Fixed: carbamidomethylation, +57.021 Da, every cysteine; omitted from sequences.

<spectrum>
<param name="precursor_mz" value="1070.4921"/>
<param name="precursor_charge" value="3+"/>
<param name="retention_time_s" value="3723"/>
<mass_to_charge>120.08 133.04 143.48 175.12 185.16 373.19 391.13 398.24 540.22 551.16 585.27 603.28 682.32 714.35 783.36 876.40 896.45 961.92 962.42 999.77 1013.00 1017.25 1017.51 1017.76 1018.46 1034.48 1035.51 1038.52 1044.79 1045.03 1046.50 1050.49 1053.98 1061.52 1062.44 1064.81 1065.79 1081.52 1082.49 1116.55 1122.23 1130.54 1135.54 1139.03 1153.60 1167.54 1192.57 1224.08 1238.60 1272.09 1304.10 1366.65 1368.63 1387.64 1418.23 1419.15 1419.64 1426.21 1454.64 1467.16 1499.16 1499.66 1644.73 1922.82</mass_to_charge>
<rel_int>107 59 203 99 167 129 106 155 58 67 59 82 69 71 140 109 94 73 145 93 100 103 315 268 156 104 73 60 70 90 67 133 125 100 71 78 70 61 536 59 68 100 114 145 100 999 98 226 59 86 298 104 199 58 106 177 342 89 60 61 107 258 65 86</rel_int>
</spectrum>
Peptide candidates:
1. VLCTECIGIGAIYDYDQAENTLREM(+15.99)MK | low
2. VLCTECIGIGAIYDYDQAENTLREMM(+15.99)K | low
The site of the modification is ambiguous.
From protein: Condensin complex subunit capg-1 (capg-1, G5EFJ4)
Species: Caenorhabditis elegans
Fragment assignments under the best match: immonium C(cam) (133.04); a2 (185.16); b3 (373.19); int(CTE) (391.13); int(CTEC) (551.16); b5-H2O (585.27); b5 (603.28); b7 (876.40); y15++ (961.92); y15++ isotope (962.42); y25+++ (999.77); y16++ (1018.46); y8 (1038.52); b9 (1046.50); y18-CH4SO++ (1050.49); y17++ (1053.98); parent-NH3+++ (1064.81); y18++ (1082.49); y19++ (1139.03); y9 (1167.54); y21++ (1224.08); y10 (1238.60); y22-CH4SO++ (1272.09); y22++ (1304.10); y11 (1366.65); y23++ (1368.63); y24++ (1419.15); y25-CH4SO++ (1467.16); y25++ (1499.16); y25++ isotope (1499.66); y13 (1644.73); y15 (1922.82)

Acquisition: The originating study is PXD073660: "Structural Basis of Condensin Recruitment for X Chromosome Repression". Origin (species): Caenorhabditis elegans. Experimental condition: treatment: BS3 cross-linking; dose: 0.5 mM BS3; extract: in-gel trypsin digest of cross-linked bands. The sample was digested using trypsin. MS used: Orbitrap Ascend.